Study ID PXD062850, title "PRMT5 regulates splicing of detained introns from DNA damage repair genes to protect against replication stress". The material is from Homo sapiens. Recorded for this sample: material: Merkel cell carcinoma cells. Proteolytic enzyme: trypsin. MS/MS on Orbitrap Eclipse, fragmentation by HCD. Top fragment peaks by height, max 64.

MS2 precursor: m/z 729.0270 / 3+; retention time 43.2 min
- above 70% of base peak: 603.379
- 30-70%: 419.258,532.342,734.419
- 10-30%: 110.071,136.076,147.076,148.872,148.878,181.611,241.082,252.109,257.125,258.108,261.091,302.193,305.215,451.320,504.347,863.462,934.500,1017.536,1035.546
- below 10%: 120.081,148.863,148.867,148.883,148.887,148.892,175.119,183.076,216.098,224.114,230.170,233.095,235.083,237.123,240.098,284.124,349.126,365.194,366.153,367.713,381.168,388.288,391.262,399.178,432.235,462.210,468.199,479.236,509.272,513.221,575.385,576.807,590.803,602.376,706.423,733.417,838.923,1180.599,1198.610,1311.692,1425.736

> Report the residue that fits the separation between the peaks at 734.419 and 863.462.
Subtraction gives 129.043, which matches the residue mass of glutamate (E) (129.043).

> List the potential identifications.
[TMTpro]-NLAMEATYINHNFSQQ
Est. probability: 0.99

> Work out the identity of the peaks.
Imm-H	110.071
Imm-F	120.081
Imm-Y	136.076
y_1	147.076
internal SQ	216.098
internal NH-CO	224.114
internal ME-CO	233.095
internal NH	252.109
y_2-H2O	257.125
y_2-NH3	258.108
internal ME	261.091
whole tag	305.215
internal INH	365.194
internal NHN	366.153
a_1	391.262
internal HNF	399.178
b_1	419.258
internal INHN	479.236
a_2	504.347
internal NHNF	513.221
b_2	532.342
a_3	575.385
b_3	603.379
a_4	706.423
b_4	734.419
b_12^2	838.923
b_5	863.462
b_6	934.500
b_7-H2O	1017.536
b_7	1035.546
b_8-H2O	1180.599
b_8	1198.610
b_9	1311.692
b_10	1425.736

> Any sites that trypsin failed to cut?
No.

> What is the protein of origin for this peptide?
Eukaryotic translation initiation factor 3 subunit D (EIF3D, O15371), residues 311 to 326.

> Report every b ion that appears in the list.
b1, b2, b3, b4, b5, b6, b7, b8, b9, b10 and b12.

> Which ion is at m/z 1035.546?
m/z 1035.546, ion b_7, the first 7 residues (NLAMEAT), charge 1+.